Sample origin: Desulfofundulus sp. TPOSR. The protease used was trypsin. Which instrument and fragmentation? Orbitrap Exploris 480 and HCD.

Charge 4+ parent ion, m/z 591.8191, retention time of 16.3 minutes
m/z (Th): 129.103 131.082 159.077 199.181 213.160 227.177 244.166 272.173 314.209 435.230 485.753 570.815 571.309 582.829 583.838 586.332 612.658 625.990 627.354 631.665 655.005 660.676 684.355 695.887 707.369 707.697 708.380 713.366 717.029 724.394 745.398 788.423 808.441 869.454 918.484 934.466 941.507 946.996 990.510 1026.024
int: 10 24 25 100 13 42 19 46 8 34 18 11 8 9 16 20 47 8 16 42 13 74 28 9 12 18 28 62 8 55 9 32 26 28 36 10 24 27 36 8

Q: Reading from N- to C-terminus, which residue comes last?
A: The residue is arginine (R).

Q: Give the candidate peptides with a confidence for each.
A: ILSASGPYQGHLVRPSDGKEPR
Probability correct: 99%
Other contenders: none found

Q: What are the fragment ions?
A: 131.082 internal SA-CO, 159.077 internal SA, 199.181 a2, 213.160 internal LV, 227.177 b2, 272.173 y2, 314.209 b3, 570.815 y10++, 586.332 y5, 612.658 b18+++, 627.354 y11++, 631.665 y17+++, 660.676 y18+++, 684.355 y19+++, 695.887 y12++, 713.366 y20+++, 724.394 y13++, 788.423 y14++, 918.484 b18++, 946.996 y17++, 990.510 y18++, 1026.024 y19++